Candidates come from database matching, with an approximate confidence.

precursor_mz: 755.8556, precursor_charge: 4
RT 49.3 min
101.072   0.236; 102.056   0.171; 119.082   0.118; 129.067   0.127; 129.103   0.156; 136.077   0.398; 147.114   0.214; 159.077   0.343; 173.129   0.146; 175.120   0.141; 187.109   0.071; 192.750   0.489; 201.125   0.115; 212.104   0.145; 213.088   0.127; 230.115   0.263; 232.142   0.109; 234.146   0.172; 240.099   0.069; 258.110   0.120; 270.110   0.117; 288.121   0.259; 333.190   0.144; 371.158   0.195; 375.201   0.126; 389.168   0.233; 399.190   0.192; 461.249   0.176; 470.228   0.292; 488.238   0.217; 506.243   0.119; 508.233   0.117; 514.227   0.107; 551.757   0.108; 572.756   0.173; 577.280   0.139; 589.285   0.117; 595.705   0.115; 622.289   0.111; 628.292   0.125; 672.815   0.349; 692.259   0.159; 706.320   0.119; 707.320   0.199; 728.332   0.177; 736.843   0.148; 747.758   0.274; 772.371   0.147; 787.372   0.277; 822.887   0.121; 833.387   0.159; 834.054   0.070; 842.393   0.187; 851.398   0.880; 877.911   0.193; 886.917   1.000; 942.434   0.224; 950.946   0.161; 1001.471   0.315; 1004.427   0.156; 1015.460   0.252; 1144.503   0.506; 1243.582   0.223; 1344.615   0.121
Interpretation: TGETVTGSGTQTQAGATQTVEQDSSHQTGR
ID confidence: very high
PTMs: none | Elemental formula: C118H194N40O53 | Matched intensity: 72% | Cleavages seen: 21 of 29 | Taxon: Homo sapiens | Stretches of unproven order: T1-G2, G7-Q11, Q22-D23, S24-H26
Marked peaks:
m/z 886.917: y17^2
m/z 851.398: y16^2
m/z 1144.503: y10
m/z 672.815: y12^2
m/z 159.077: b2
m/z 1001.471: y19^2
m/z 470.228: b5-18
m/z 787.372: y14^2
m/z 230.115: internal-TQ
m/z 288.121: b3
m/z 1015.460: y9
m/z 101.072: imm. Q
m/z 389.168: b4
m/z 942.434: y18-17^2
m/z 1243.582: y11
m/z 488.238: b5
m/z 371.158: b4-18
m/z 877.911: y17-18^2
m/z 842.393: y16-18^2
m/z 728.332: y13-17^2
m/z 461.249: y4
m/z 572.756: y10^2
m/z 102.056: imm. E
m/z 950.946: y18^2
m/z 736.843: y13^2
m/z 772.371: y7
m/z 173.129: internal-TV-28
m/z 212.104: internal-TQ-18
m/z 333.190: y3
m/z 175.120: y1
m/z 129.067: internal-AG
m/z 628.292: b7-18
m/z 1344.615: y12
m/z 822.887: y15^2
m/z 258.110: internal-EQ
m/z 589.285: b6
m/z 270.110: b3-18
m/z 508.233: y9^2
m/z 201.125: internal-TV
m/z 622.289: y11^2
m/z 232.142: y2
m/z 240.099: internal-EQ-18

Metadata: Source species: Homo sapiens. Fragmentation by HCD.